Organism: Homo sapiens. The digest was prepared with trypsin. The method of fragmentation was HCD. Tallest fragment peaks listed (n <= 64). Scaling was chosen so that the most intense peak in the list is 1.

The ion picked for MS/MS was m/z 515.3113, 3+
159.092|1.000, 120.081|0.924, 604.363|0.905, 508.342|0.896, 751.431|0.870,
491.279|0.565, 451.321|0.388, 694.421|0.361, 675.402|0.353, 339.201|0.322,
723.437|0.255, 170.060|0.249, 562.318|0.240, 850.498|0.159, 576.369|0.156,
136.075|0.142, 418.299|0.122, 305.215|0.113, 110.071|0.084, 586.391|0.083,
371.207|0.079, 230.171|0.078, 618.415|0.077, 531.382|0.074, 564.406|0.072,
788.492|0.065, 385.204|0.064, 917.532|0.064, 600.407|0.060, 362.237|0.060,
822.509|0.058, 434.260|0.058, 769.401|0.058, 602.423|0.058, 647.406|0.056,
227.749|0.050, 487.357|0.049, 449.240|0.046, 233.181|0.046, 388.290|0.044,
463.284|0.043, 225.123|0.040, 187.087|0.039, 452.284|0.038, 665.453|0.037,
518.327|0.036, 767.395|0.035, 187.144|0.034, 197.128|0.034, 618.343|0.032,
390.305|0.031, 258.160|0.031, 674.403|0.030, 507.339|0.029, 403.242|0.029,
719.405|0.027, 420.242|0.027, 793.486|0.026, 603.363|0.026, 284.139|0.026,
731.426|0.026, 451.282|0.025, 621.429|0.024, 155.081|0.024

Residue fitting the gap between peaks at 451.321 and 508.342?
The spacing comes out at 57.021. That corresponds to glycine (G), residue mass 57.021.

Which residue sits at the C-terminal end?
K, lysine.

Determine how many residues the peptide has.
8 residues.

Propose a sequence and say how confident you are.
[TMTpro]-GELFVWGK[TMTpro] (secure)

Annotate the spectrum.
{"120.081": "F immonium", "159.092": "W immonium", "305.215": "whole tag", "339.201": "y3-NH3^2+", "362.237": "b1", "451.321": "y1", "463.284": "a2", "491.279": "b2", "508.342": "y2", "576.369": "a3", "604.363": "b3", "694.421": "y3", "723.437": "a4", "751.431": "b4", "793.486": "y4", "822.509": "a5", "850.498": "b5"}

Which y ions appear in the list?
y1, y2, y3 and y4.

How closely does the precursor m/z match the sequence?
Calculated m/z 515.3091 implies an error of +4.2 ppm.

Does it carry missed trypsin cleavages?
No site was missed.